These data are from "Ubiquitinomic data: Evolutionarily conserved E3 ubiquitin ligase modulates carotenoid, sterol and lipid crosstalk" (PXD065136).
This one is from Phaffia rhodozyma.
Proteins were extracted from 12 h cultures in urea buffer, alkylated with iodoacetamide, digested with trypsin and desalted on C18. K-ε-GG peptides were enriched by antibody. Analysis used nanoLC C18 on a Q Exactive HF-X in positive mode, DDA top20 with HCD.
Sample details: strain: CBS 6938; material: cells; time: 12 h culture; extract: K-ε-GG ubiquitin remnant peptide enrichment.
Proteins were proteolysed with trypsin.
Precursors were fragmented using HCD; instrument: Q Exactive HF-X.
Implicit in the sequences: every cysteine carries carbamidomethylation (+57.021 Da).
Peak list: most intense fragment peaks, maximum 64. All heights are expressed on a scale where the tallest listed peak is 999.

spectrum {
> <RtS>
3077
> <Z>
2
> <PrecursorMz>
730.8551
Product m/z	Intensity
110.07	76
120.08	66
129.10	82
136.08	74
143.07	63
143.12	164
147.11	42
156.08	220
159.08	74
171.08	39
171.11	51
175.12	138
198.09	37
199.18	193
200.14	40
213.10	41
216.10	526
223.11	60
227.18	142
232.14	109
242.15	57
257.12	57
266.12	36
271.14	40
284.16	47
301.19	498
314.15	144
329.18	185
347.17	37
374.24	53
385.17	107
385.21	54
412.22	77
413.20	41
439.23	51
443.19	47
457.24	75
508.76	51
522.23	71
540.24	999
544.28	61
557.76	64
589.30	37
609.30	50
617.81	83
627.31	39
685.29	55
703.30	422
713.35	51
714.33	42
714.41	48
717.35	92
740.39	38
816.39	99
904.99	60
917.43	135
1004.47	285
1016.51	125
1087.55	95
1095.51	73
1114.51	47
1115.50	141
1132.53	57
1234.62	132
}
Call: TGGIQSTIYPEGTH
P(correct): 99%
Other contenders: none
Elemental formula: C63H97N17O23
Theoretical neutral mass: 1459.6943 Da
Intensity explained: 68%
Cleavages seen: 12 of 13
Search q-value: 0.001
Source protein: Prohibitin (A0A0F7SSM4)
Protein's organism: Phaffia rhodozyma
Residues whose order the peaks leave open: T1-G2
Peaks accounted for: y5 at 540.24; b3 at 216.10; a4 at 301.19; y6 at 703.30; y9 at 1004.47; y1 at 156.08; b4 at 329.18; int GI-CO at 143.12; y3 at 314.15; y10-NH3 at 1115.50; y8 at 917.43; int PEGT at 385.17; y7 at 816.39; Imm-H at 110.07; b5 at 457.24; Imm-Y at 136.08; b2 at 159.08; y5-H2O at 522.23; y10-H2O++ at 557.76; b6 at 544.28; y2 at 257.12; y10 at 1132.53; int IQ at 242.15; y6-H2O at 685.29; int GI at 171.11; b5-H2O at 439.23; y4 at 443.19; y10-H2O at 1114.51; b7-H2O at 627.31; b8-H2O at 740.39; b3-H2O at 198.09